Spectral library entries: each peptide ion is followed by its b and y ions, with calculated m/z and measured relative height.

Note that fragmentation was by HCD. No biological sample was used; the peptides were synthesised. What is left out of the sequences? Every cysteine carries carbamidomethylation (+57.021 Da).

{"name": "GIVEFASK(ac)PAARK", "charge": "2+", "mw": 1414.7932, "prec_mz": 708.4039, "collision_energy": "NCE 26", "mz": [147.113, 171.113, 270.181, 303.214, 374.251, 399.224, 509.296, 542.341, 546.292, 573.817, 617.329, 623.351, 679.893, 704.361, 712.446, 799.478, 870.516, 874.467, 1017.584, 1146.627, 1245.695, 1269.695], "ab": [8, 22, 32, 5, 2, 24, 33, 100, 16, 39, 17, 73, 4, 8, 23, 77, 78, 13, 76, 50, 12, 5], "annotation": ["y1", "b2", "b3", "y2", "y3", "b4", "y9²⁺", "y5", "b5", "y10²⁺", "b6", "y11²⁺", "y12²⁺", "b7", "y6", "y7", "y8", "b8", "y9", "y10", "y11", "b12"]}

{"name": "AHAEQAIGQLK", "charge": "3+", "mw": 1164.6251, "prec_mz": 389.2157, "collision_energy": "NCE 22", "mz": [147.113, 209.103, 260.197, 269.124, 279.684, 280.140, 304.643, 388.255, 409.183, 445.277, 537.242, 558.361, 608.279, 629.398], "ab": [3, 6, 7, 10, 11, 4, 6, 2, 9, 100, 27, 42, 52, 12], "annotation": ["y1", "b2", "y2", "b5²⁺", "y5²⁺", "b3", "b6²⁺", "y3", "b4", "y4", "b5", "y5", "b6", "y6"]}

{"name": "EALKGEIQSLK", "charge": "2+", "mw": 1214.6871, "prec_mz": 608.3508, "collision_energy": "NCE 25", "mz": [147.113, 201.087, 260.197, 314.171, 347.229, 435.240, 442.266, 451.769, 475.287, 478.756, 499.287, 508.311, 543.830, 588.372, 628.330, 717.414, 741.414, 774.436, 869.473, 902.531, 956.505, 1015.615, 1069.589], "ab": [23, 30, 8, 14, 13, 2, 7, 32, 8, 5, 3, 49, 32, 11, 8, 8, 4, 100, 6, 33, 7, 7, 10], "annotation": ["y1", "b2", "y2", "b3", "y3", "b8²⁺", "b4", "y8²⁺", "y4", "b9²⁺", "b5", "y9²⁺", "y10²⁺", "y5", "b6", "y6", "b7", "y7", "b8", "y8", "b9", "y9", "b10"]}

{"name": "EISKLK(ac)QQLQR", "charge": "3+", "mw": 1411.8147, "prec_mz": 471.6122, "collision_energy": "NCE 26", "mz": [175.119, 208.634, 243.134, 303.178, 416.262, 421.746, 478.288, 542.335, 544.320, 585.851, 642.393, 672.379, 842.484, 955.568], "ab": [10, 1, 2, 24, 38, 7, 5, 15, 40, 100, 5, 25, 6, 7], "annotation": ["y1", "y3²⁺", "b2", "y2", "y3", "y6²⁺", "y7²⁺", "y8²⁺", "y4", "y9²⁺", "y10²⁺", "y5", "y6", "y7"]}

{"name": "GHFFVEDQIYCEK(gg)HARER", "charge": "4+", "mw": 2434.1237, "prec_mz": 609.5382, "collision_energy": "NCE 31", "mz": [175.119, 195.088, 342.156, 359.171, 400.528, 416.685, 454.883, 455.752, 480.714, 489.224, 492.577, 520.273, 588.293, 600.289, 681.820, 717.336, 738.362, 793.375, 802.392, 832.362, 859.905, 924.426, 960.421, 973.961, 1073.505], "ab": [4, 10, 9, 1, 1, 3, 6, 4, 1, 11, 2, 6, 13, 28, 100, 10, 32, 3, 8, 7, 8, 6, 13, 5, 2], "annotation": ["y1", "b2", "b3", "b6²⁺", "y8³⁺", "b7²⁺", "y9³⁺", "y6²⁺", "b8²⁺", "b4", "y10³⁺", "y7²⁺", "b5", "y8²⁺", "y9²⁺", "b6", "y10²⁺", "y17³⁺", "y11²⁺", "b7", "y12²⁺", "y13²⁺", "b8", "y14²⁺", "b9"]}

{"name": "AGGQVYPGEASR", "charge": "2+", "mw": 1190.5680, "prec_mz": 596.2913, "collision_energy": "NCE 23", "mz": [129.066, 186.087, 262.151, 308.656, 314.146, 333.188, 390.188, 413.214, 503.751, 519.252, 532.262, 576.278, 616.305, 673.330, 779.368, 878.437], "ab": [2, 8, 2, 1, 25, 4, 1, 33, 3, 4, 5, 31, 100, 1, 65, 23], "annotation": ["b2", "b3", "y2", "y6²⁺", "b4", "y3", "y7²⁺", "b5", "y9²⁺", "y5", "y10²⁺", "b6", "y6", "b7", "y7", "y8"]}

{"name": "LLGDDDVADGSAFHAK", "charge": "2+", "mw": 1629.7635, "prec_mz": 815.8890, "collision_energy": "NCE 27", "mz": [147.113, 218.150, 227.175, 284.197, 355.209, 399.224, 502.277, 514.251, 573.314, 616.781, 629.278, 660.346, 702.805, 717.368, 728.346, 759.347, 799.383, 832.395, 903.432, 914.410, 1002.500, 1117.527, 1232.554, 1347.581, 1404.603], "ab": [4, 14, 33, 5, 17, 9, 13, 9, 9, 8, 12, 5, 59, 44, 11, 38, 5, 45, 100, 9, 29, 20, 19, 9, 73], "annotation": ["y1", "y2", "b2", "b3", "y3", "b4", "y4", "b5", "y5", "y12²⁺", "b6", "y6", "y14²⁺", "y7", "b7", "y15²⁺", "b8", "y8", "y9", "b9", "y10", "y11", "y12", "y13", "y14"]}

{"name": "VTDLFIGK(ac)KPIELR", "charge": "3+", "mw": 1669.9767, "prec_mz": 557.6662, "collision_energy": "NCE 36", "mz": [175.119, 201.123, 288.203, 314.195, 316.150, 378.242, 417.246, 463.295, 491.806, 530.330, 548.348, 621.882, 627.382, 678.424, 735.938, 755.477, 786.461, 925.583, 982.604, 1095.688, 1242.757], "ab": [11, 29, 31, 2, 10, 4, 5, 4, 22, 3, 25, 24, 92, 11, 14, 33, 13, 15, 100, 36, 11], "annotation": ["y1", "b2", "y2", "y5²⁺", "b3", "y6²⁺", "y3", "y7²⁺", "y8²⁺", "y4", "y9²⁺", "y10²⁺", "y5", "y11²⁺", "y12²⁺", "y6", "y13²⁺", "y7", "y8", "y9", "y10"]}

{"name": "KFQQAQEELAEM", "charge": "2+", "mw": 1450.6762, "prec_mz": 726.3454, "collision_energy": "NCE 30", "mz": [150.058, 276.171, 279.101, 350.138, 366.195, 404.229, 430.717, 463.222, 495.238, 532.288, 551.780, 587.299, 603.325, 731.383, 860.426, 989.469, 1102.553, 1173.590, 1302.632], "ab": [43, 4, 21, 11, 5, 13, 13, 2, 29, 13, 13, 8, 19, 24, 26, 100, 46, 39, 8], "annotation": ["y1", "b2", "y2", "y3", "b6²⁺", "b3", "b7²⁺", "y4", "b8²⁺", "b4", "b9²⁺", "b10²⁺", "b5", "b6", "b7", "b8", "b9", "b10", "b11"]}

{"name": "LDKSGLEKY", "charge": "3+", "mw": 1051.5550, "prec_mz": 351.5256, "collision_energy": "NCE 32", "mz": [182.081, 229.118, 310.176, 357.213, 412.729, 439.219, 470.243, 501.267, 552.303, 609.324, 696.356], "ab": [61, 4, 100, 4, 12, 29, 11, 21, 7, 20, 64], "annotation": ["y1", "b2", "y2", "b3", "y7²⁺", "y3", "y8²⁺", "b5", "y4", "y5", "y6"]}

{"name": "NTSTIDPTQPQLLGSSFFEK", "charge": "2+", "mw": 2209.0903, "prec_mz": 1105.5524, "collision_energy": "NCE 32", "mz": [147.113, 216.098, 276.155, 303.130, 404.178, 423.224, 517.262, 570.292, 626.832, 632.289, 657.324, 744.356, 789.912, 801.378, 830.389, 847.425, 914.462, 958.448, 1027.546, 1252.657, 1380.716, 1481.763, 1578.816, 1693.843], "ab": [4, 62, 7, 4, 12, 10, 4, 6, 2, 17, 10, 11, 10, 49, 2, 2, 27, 8, 12, 100, 5, 2, 27, 6], "annotation": ["y1", "b2", "y2", "b3", "b4", "y3", "b5", "y4", "y11²⁺", "b6", "y5", "y6", "y14²⁺", "y7", "b8", "y15²⁺", "y8", "b9", "y9", "y11", "y12", "y13", "y14", "y15"]}

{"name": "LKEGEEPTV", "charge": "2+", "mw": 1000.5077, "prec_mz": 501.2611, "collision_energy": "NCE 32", "mz": [118.086, 219.134, 242.186, 316.187, 343.671, 371.229, 392.198, 428.250, 442.722, 445.229, 557.293, 686.336, 760.336, 783.388, 884.436, 888.431], "ab": [66, 57, 42, 100, 7, 24, 26, 3, 6, 5, 17, 84, 4, 11, 40, 23], "annotation": ["y1", "y2", "b2", "y3", "b6²⁺", "b3", "b7²⁺", "b4", "b8²⁺", "y4", "b5", "b6", "y7", "b7", "b8", "y8"]}

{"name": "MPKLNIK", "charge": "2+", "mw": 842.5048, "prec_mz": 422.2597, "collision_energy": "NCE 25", "mz": [147.113, 229.101, 260.197, 308.213, 356.739, 357.195, 374.240, 470.280, 487.324, 615.419, 697.407, 712.472], "ab": [8, 4, 2, 14, 100, 2, 3, 1, 12, 27, 8, 84], "annotation": ["y1", "b2", "y2", "y5²⁺", "y6²⁺", "b3", "y3", "b4", "y4", "y5", "b6", "y6"]}

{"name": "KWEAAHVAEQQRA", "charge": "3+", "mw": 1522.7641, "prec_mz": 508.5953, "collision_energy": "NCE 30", "mz": [246.156, 362.182, 374.215, 401.214, 411.716, 447.235, 469.744, 502.273, 505.262, 511.756, 540.781, 586.298, 605.302, 631.316, 698.342, 702.353, 723.357, 801.421, 938.480, 1080.554], "ab": [3, 57, 5, 5, 18, 8, 13, 18, 7, 4, 15, 23, 34, 33, 82, 100, 28, 36, 8, 3], "annotation": ["y2", "b6²⁺", "y3", "y7²⁺", "b7²⁺", "b8²⁺", "y8²⁺", "y4", "y9²⁺", "b9²⁺", "y10²⁺", "b5", "y11²⁺", "y5", "y12²⁺", "y6", "b6", "y7", "y8", "y10"]}